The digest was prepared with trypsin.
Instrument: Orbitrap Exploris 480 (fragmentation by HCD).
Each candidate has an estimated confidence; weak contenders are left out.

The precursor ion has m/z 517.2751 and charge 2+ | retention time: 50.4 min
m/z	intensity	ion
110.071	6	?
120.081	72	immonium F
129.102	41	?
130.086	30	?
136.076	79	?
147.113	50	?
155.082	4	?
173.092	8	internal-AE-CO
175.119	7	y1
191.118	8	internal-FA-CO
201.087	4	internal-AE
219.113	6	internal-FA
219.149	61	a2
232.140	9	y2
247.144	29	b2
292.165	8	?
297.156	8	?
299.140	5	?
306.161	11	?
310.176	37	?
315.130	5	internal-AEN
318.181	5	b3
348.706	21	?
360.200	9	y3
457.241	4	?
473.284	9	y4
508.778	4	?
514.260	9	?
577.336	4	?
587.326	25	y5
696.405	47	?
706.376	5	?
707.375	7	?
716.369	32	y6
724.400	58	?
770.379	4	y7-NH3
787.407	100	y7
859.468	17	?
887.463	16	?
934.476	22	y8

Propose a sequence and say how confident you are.
- VFAENLQGR - firm

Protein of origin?
Hemolin (A0A8R2M820), residues 6990 to 6998 (not unique: other genes encoding it, 1).

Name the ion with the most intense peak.
Identity of m/z 787.407: y7 - the last 7 residues (AENLQGR), charge 1+.

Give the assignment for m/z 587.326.
m/z: 587.326 | Ion: y5 | Description: the last 5 residues (NLQGR), charge 1+